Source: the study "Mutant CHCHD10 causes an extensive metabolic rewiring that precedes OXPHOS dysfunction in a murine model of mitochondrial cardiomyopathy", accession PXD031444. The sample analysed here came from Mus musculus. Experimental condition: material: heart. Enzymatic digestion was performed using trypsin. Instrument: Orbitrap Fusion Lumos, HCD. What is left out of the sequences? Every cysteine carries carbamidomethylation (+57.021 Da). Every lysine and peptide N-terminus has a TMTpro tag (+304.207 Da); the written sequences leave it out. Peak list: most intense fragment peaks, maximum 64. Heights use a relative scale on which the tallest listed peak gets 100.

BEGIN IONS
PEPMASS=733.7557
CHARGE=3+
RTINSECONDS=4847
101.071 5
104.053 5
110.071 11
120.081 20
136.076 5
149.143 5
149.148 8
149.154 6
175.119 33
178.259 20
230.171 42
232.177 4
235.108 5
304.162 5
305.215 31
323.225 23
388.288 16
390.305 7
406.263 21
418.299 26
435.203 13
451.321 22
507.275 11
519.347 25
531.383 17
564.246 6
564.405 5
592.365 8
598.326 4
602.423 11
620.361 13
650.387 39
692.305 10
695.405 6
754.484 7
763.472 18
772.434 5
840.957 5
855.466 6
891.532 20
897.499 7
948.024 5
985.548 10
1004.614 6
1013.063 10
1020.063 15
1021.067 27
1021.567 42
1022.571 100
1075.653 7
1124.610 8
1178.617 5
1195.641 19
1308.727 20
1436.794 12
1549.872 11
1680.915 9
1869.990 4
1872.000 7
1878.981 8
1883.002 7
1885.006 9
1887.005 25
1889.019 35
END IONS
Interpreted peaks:
ion	m/z
y1	175.119
y2	304.162
y3	435.203
y4	564.246
y5	692.305
y6	1124.610
y7	1195.641
y7++	598.326
y8	1308.727
y9	1436.794
y10	1549.872
y11	1680.915
y11++	840.957
y12++	897.499
b1	406.263
b2	519.347
b3	650.387
b4	763.472
b5	891.532
b6	1004.614
b7	1075.653
b8++	754.484
y7-NH3	1178.617
immonium Q	101.071
immonium M	104.053
cleaved tag	305.215
ID: TLMLQIAKQEMER (99%)
Modifications: only the fixed ones
Matched intensity: 37%
Bond coverage: 12 of 12
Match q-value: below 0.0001
From protein: Troponin I, cardiac muscle (Tnni3, P48787)
Residues: 52-64
Residues whose order the peaks leave open: none